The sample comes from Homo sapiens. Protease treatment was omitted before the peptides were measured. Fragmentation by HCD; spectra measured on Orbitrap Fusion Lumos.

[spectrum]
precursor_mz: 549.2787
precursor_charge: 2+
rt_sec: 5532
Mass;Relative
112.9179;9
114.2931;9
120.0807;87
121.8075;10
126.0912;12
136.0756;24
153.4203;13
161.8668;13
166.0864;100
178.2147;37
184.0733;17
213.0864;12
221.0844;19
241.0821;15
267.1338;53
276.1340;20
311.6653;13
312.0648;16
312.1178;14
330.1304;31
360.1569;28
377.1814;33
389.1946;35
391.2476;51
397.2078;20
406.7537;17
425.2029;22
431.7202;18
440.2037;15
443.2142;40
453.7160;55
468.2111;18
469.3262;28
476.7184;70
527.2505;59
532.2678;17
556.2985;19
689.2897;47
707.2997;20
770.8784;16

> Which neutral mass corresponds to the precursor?
1096.543 Da, which is the difference m/z − 1.00728 multiplied by 2.

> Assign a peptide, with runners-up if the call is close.
EEALIFQTF
Confidence: very high

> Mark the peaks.
166.09 -> y1 | 120.08 -> Imm-F | 267.13 -> y2 | 443.21 -> b4 | 377.18 -> y3-H2O | 330.13 -> b3 | 425.20 -> b4-H2O | 556.30 -> b5 | 241.08 -> b2-H2O | 312.12 -> b3-H2O

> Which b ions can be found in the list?
b3, b4 and b5.